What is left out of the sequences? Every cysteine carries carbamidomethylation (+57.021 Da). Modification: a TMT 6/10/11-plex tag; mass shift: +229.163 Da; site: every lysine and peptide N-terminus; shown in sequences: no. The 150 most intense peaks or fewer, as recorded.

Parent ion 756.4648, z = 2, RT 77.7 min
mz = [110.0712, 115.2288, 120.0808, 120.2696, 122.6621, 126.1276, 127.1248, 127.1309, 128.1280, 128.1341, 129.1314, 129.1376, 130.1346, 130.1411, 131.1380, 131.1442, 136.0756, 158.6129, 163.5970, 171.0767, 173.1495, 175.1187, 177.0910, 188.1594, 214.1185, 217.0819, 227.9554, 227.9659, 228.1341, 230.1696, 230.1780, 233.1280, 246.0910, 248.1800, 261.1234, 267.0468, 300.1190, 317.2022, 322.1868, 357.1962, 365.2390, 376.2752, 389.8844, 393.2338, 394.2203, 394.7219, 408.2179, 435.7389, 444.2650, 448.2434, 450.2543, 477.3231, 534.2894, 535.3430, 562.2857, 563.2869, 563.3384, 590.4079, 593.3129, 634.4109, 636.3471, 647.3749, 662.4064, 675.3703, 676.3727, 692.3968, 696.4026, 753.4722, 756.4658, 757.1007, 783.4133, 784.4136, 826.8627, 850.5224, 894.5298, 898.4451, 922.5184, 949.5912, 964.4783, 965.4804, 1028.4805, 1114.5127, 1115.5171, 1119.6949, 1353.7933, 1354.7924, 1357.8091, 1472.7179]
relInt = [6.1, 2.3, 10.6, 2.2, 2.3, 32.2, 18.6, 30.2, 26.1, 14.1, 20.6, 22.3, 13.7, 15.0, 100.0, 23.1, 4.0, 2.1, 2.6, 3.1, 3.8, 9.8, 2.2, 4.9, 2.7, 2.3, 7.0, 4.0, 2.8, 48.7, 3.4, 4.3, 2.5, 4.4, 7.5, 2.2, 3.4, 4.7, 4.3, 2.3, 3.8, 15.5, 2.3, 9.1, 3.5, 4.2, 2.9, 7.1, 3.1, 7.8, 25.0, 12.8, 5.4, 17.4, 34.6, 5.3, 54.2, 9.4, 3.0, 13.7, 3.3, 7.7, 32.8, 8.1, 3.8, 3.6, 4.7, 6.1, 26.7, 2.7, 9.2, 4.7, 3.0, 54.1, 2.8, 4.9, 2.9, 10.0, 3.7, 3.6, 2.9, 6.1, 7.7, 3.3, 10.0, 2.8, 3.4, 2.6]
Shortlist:
  YGLVPYLTK | very strong, 99%
Mods: only the fixed ones | Calculated mass: 1510.9165 Da | Precursor mass error: -1.0 ppm | Share of listed intensity explained: 71% | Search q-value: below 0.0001 | From protein: Cytosol aminopeptidase (S-Lap7, Q500X4) | Location: 495-503 | Taxon: Drosophila melanogaster
Assigned peaks: tag reporter 131.1380 | b3 563.3384 | y5 850.5224 | cleaved tag 230.1696 | b4 662.4064 | tag reporter 126.1276 | tag reporter 127.1309 | parent++ 756.4658 | tag reporter 128.1280 | b2 450.2543 | tag reporter 131.1442 | tag reporter 129.1376 | tag reporter 129.1314 | tag reporter 127.1248 | a3 535.3430 | y1 376.2752 | tag reporter 130.1411 | tag reporter 128.1341 | a4 634.4109 | tag reporter 130.1346 | y2 477.3231 | y6 949.5912 | y3 590.4079 | b1 393.2338 | int. PY 261.1234 | y4 753.4722 | int. PY-CO 233.1280 | imm Y 136.0756 | a1 365.2390 | y8 1119.6949 | b6 922.5184 | a6 894.5298

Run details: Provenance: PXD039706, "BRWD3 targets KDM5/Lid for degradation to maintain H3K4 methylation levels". Origin (species): Drosophila melanogaster. The sample: material: embryos; time: 18-24 h after egg laying; extract: anti-HA immunoprecipitation; mixed conditions: BRWD3-HA IP and Oregon-R control IP, 3 replicates each. Proteolysis was carried out with trypsin. How were the spectra acquired? On Orbitrap Fusion, using HCD.